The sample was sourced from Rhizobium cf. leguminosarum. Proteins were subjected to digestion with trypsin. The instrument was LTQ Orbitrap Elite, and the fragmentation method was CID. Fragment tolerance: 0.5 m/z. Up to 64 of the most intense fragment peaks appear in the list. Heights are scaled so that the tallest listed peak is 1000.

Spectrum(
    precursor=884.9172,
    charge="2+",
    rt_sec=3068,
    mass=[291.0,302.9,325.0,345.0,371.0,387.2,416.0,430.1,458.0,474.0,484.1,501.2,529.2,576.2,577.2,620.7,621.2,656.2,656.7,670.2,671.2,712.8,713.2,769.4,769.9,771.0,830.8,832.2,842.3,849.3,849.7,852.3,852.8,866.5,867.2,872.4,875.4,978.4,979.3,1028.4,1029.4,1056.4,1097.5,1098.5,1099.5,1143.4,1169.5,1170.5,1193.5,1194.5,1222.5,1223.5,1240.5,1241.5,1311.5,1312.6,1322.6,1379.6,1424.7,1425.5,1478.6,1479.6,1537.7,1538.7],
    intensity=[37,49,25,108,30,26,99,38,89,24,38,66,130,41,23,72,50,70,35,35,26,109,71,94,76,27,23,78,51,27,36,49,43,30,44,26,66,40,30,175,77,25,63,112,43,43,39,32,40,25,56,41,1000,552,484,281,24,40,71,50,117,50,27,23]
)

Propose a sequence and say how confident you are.
1. AC[Carbamidomethyl]LIAPDGEEHWVSGK	99%

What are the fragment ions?
y3 291.0, b3 345.0, a4 430.1, b4 458.0, a5 501.2, b5 529.2, y5 576.2, y11^2 620.7, y12^2 656.2, y13^2 712.8, y14^2 769.4, y7 842.3, y15^2 849.3, y9 1028.4, y9 isotope 1029.4, b10 1056.4, y10 1143.4, b11 1193.5, b11 isotope 1194.5, y11-H2O 1222.5, y11 1240.5, y11 isotope 1241.5, y12 1311.5, y12 isotope 1312.6, b12 1379.6, y13 1424.7, y13 isotope 1425.5, b13 1478.6, b13 isotope 1479.6

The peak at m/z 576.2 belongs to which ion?
The signal at m/z 576.2 corresponds to y5, namely the last 5 residues (WVSGK), charge 1+.

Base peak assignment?
Peak at m/z 1240.5, assigned y11: the last 11 residues (PDGEEHWVSGK), charge 1+.

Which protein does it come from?
Polyketide cyclase (B5P46_15140, A0A4Q1U3Q5, Rhizobium leguminosarum), residues 63 to 78 (other genes whose proteins hold it: 1).